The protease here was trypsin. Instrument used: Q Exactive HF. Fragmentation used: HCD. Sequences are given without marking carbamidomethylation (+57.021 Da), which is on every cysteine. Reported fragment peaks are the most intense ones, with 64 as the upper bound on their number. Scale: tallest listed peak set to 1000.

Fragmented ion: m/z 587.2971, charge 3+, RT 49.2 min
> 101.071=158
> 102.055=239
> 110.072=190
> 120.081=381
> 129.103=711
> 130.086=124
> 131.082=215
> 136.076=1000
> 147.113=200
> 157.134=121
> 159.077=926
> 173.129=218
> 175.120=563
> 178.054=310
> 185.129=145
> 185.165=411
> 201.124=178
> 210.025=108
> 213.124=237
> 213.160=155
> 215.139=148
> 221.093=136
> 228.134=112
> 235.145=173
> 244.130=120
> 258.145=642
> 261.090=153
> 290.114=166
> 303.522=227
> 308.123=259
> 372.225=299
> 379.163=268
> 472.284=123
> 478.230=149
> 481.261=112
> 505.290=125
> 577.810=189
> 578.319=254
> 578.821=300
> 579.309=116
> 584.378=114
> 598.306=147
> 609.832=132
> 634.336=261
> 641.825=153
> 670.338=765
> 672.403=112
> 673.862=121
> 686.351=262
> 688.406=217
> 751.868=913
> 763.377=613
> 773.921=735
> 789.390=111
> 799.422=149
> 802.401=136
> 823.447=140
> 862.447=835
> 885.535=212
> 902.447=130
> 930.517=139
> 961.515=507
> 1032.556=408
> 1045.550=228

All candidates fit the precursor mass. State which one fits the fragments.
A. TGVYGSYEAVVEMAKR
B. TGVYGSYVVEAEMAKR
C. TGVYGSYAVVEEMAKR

C, that is, TGVYGSYAVVEEMAKR.

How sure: confident
Peak assignments:
imm. E 102.055
a2 131.082
imm. Y 136.076
b2 159.077
y1 175.120
internal YG 221.093
b3 258.145
internal EM 261.090
internal YGS-H2O 290.114
internal YGS 308.123
internal GSYA 379.163
b5 478.230
y8(2+) 481.261
y4 505.290
y10(2+) 598.306
y5 634.336
y11(2+) 641.825
y12(2+) 670.338
y13(2+) 751.868
y6 763.377
y7 862.447
y8 961.515
y9 1032.556